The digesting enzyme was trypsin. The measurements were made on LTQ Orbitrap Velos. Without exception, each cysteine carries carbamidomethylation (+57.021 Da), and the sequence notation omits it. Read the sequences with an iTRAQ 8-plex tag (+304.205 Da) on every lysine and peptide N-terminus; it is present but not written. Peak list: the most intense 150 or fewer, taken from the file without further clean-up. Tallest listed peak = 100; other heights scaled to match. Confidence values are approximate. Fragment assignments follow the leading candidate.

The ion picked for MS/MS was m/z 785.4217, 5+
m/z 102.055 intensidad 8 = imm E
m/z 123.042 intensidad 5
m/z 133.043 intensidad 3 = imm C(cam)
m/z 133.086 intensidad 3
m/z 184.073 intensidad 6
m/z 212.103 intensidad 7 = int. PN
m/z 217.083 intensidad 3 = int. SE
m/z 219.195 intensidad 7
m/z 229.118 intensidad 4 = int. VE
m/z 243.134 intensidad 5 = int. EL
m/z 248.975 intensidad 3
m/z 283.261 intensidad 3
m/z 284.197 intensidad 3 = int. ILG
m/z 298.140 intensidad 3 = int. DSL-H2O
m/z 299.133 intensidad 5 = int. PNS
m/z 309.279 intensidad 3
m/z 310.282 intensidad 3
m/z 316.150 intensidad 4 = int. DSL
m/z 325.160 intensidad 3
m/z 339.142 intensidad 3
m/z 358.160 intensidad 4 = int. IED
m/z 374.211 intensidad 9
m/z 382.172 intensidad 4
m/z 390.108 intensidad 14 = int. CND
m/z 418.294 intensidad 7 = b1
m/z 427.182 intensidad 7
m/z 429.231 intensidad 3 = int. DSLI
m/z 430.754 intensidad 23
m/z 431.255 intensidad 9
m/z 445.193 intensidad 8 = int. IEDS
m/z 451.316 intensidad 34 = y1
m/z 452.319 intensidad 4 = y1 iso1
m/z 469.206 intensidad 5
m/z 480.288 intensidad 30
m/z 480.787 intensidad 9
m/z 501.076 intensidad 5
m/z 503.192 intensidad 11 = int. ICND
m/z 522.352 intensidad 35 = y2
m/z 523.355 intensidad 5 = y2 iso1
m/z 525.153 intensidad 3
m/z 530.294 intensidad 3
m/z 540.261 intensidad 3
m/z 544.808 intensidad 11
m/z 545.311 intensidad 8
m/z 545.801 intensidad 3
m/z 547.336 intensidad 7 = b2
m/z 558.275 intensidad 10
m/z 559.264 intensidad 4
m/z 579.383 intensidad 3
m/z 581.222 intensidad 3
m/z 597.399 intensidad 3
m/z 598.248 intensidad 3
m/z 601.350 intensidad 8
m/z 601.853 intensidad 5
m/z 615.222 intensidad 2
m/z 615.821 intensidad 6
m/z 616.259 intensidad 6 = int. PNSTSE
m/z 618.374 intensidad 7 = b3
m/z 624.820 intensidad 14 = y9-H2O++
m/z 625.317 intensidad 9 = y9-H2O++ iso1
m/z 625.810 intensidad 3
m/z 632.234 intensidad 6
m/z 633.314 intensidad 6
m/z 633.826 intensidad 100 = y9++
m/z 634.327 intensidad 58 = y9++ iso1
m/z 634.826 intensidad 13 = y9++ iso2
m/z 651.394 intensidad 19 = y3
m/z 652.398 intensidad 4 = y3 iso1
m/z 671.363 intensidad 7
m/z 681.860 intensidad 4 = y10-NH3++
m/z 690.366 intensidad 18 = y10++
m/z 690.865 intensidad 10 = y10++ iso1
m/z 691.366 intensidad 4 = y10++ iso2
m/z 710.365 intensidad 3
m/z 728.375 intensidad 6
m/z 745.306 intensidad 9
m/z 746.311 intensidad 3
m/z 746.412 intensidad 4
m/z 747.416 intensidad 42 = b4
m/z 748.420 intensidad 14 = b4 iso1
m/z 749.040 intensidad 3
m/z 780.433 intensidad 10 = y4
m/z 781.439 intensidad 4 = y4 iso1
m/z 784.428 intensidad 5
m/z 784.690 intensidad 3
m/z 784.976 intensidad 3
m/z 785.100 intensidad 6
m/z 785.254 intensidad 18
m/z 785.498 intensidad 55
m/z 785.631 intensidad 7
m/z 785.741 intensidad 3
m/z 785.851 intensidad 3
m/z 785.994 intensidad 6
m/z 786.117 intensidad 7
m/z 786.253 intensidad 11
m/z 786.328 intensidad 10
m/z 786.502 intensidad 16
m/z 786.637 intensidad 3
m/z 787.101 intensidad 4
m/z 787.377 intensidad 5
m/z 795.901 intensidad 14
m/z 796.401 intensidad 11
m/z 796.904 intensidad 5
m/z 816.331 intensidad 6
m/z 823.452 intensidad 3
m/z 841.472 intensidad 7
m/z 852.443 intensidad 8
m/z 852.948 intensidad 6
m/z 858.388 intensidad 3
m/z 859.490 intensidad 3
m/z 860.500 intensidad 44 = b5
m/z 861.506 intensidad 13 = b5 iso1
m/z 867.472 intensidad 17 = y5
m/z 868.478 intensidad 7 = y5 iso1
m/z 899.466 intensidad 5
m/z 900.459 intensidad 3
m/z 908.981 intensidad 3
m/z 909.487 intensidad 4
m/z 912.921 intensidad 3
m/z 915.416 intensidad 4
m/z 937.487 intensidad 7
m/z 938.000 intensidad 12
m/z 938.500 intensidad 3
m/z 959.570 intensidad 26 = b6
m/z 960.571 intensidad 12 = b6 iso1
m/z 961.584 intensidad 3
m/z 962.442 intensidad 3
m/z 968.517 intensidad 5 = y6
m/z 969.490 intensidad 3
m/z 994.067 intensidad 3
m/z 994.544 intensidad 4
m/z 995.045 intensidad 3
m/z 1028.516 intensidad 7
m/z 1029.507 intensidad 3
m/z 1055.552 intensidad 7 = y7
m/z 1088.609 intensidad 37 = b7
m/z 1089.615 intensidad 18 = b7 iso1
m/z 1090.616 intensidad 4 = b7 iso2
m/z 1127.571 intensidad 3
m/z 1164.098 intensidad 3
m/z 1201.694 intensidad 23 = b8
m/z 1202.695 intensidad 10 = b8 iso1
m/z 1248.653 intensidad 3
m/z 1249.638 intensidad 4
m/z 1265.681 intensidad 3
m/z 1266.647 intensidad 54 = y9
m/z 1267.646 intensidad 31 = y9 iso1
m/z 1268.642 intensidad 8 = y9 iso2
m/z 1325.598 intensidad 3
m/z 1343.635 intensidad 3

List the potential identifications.
1. IEAELVEICNDILGIIEDSLIPNSTSEEAK - confident, 99%

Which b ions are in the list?
b1, b2, b3, b4, b5, b6, b7 and b8.

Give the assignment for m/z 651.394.
The peak at m/z 651.394 is y3: the last 3 residues (EAK), charge 1+.

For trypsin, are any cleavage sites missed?
The peptide contains none.